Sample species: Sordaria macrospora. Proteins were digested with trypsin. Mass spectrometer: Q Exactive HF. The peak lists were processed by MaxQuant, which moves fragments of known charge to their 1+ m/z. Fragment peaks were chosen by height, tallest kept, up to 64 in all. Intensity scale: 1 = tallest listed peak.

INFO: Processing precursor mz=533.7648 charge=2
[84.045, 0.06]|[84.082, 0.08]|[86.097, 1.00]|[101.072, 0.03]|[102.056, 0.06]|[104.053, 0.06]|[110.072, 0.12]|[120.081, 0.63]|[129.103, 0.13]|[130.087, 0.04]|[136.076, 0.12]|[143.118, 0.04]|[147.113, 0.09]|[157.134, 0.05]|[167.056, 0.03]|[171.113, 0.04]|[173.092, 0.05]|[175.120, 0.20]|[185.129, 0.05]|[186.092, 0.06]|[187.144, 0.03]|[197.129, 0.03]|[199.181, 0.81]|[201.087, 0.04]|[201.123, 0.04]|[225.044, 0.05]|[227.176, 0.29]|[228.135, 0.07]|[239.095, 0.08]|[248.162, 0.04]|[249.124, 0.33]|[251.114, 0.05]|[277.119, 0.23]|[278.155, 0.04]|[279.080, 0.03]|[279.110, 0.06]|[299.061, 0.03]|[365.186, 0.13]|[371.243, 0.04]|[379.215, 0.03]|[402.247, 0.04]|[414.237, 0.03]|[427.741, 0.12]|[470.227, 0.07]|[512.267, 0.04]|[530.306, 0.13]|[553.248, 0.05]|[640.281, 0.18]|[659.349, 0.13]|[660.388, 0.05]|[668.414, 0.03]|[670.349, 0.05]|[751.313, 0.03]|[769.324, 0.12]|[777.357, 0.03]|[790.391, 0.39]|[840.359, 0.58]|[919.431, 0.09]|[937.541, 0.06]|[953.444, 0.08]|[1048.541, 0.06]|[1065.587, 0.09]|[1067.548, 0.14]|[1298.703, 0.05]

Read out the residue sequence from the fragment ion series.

The precursor at m/z 533.7648 with charge 2+ has a neutral mass of 1065.515 Da.

y ladder, read from the C-terminal end, beginning with water plus a proton (19.018):
y1 147.113: +128.095 = K
y2 278.155: +131.042 = M
y3 365.186: +87.031 = S
y5 553.248: +188.062 = perhaps G + M, or S + T (order unknown)
y6 640.281: +87.033 = S
y7 769.324: +129.043 = E
y8 840.359: +71.035 = A
y9 953.444: +113.085 = L/I
Remaining mass between the last y ion and MH+: 113.08 = L/I

So far the sequence reads LLAES<gap 188.062>SMK, with masses in place of the unread parts. Any L could be I.

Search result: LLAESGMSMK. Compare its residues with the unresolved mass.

The gap of 188.062 is GM, calculated 188.062.
Total: 1065.520 Da calculated, 1065.515 Da from the precursor.

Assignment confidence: firm, 99%
Fragment annotation: 147.113 (y1) | 278.155 (y2) | 365.186 (y3) | 553.248 (y5) | 640.281 (y6) | 769.324 (y7) | 840.359 (y8) | 953.444 (y9) | 227.176 (b2) | 129.103 (y1-H2O) | 130.087 (y1-NH3) | 751.313 (y7-H2O) | 199.181 (a2) | 157.134 (internal LA-CO) | 173.092 (internal AE-CO) | 185.129 (internal LA) | 201.087 (internal AE) | 84.045 (immonium E-H2O) | 84.082 (immonium K-NH3) | 86.097 (immonium L/I) | 102.056 (immonium E) | 104.053 (immonium M)